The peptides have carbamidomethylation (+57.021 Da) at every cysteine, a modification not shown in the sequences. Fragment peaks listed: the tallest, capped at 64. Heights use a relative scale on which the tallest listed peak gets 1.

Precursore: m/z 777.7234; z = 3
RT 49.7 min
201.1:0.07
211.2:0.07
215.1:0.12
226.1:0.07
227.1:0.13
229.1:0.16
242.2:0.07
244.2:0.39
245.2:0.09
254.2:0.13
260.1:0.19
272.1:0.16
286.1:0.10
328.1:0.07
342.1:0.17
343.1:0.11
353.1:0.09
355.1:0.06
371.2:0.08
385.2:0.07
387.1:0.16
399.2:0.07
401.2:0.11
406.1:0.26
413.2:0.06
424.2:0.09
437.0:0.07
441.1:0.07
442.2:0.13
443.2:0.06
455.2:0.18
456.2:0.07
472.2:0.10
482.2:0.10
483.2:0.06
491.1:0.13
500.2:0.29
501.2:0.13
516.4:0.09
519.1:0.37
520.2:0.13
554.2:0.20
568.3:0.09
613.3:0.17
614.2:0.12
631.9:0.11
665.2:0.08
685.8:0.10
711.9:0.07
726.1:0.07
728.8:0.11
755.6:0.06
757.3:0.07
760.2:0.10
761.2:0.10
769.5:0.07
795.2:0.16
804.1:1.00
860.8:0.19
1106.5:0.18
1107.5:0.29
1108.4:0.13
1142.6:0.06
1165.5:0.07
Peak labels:
y2	244.2
y4	442.2
y5^2+	286.1
y6	757.3
y9	1106.5
b3	272.1
b4	387.1
b5	500.2
b6	613.3
y2-H2O	226.1
y2-NH3	227.1
y3-NH3	328.1
y4-H2O	424.2
b3-H2O	254.2
b5-H2O	482.2
a5	472.2
y5-NH3 or y9^2+	554.2
Leading candidate: GDVDLLIPSSVEPHDWEPTPK (high, 99%)
Modifications: none
Formula: C105H159N25O35
Precursor error: +2.3 ppm
Explained intensity: 29%
Backbone bonds with an ion: 9 of 20
Species: Bacillus subtilis

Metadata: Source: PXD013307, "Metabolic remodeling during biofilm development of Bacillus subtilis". Sample: Bacillus subtilis subsp. subtilis NCIB 3610 = ATCC 6051 = DSM 10. Recorded for this sample: strain: NCIB 3610; material: pellicle biofilm cells; time: 32 h. Digestion was done with trypsin. Fragmented using HCD. MS2 resolution: low (0.5 m/z tolerance).